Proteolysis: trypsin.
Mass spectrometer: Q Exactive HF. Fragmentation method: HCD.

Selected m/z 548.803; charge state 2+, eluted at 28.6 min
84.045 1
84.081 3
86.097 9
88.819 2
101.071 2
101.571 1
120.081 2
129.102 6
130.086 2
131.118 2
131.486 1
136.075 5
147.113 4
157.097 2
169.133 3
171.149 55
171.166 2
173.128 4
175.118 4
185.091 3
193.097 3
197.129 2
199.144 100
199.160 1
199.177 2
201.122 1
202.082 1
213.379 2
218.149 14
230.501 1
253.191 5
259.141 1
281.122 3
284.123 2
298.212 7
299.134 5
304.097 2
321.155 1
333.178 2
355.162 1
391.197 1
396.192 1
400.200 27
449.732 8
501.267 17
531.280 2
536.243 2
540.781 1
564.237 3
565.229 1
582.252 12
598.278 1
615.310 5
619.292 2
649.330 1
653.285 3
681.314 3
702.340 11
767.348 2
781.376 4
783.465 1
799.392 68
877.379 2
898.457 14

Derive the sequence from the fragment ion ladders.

For precursor m/z 548.803 and charge 2+: neutral mass 1095.591 Da.

y series, C-terminal end first, starting from the mass of water plus a proton (19.018):
y1 147.113: +128.095 = K
y2 218.149: +71.036 = A
y3 333.178: +115.029 = D
y5 501.267: +168.089 = tentatively A + P, order unknown
y6 615.310: +114.043 = N
y7 702.340: +87.030 = S
y8 799.392: +97.052 = P
y9 898.457: +99.065 = V
Gap between the last y ion and the whole peptide (MH+): 198.14 = maybe V + V

b series, N-terminal residue first, counted from a proton (1.007):
b2 199.144: +198.137 = maybe V + V
b3 298.212: +99.068 = V

Reading, N- to C-terminus: {198.137}VPSN{168.089}DAK (unresolved stretches are given as masses).

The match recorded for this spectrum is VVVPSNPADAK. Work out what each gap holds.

The gap of 198.137 is VV, calculated 198.137.
The gap of 168.089 is PA, calculated 168.090.
Total: 1095.592 Da calculated, 1095.591 Da from the precursor.

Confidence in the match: secure
Fragment matches:
* 84.081 = K-NH3 immonium
* 129.102 = y(1)-H2O
* 130.086 = y(1)-NH3
* 147.113 = y(1)
* 157.097 = int. PS-CO
* 169.133 = int. VP-CO
* 171.149 = a(2)
* 185.091 = int. PS
* 197.129 = int. VP
* 199.144 = b(2)
* 201.122 = y(2)-NH3
* 202.082 = int. SN
* 218.149 = y(2)
* 281.122 = int. PSN-H2O
* 284.123 = int. PAD
* 298.212 = b(3)
* 299.134 = int. PSN
* 333.178 = y(3)
* 355.162 = int. PADA
* 391.197 = y(8)-H2O++
* 400.200 = y(8)++
* 449.732 = y(9)++
* 501.267 = y(5)
* 582.252 = int. PSNPAD
* 598.278 = y(6)-NH3
* 615.310 = y(6)
* 702.340 = y(7)
* 781.376 = y(8)-H2O
* 799.392 = y(8)
* 898.457 = y(9)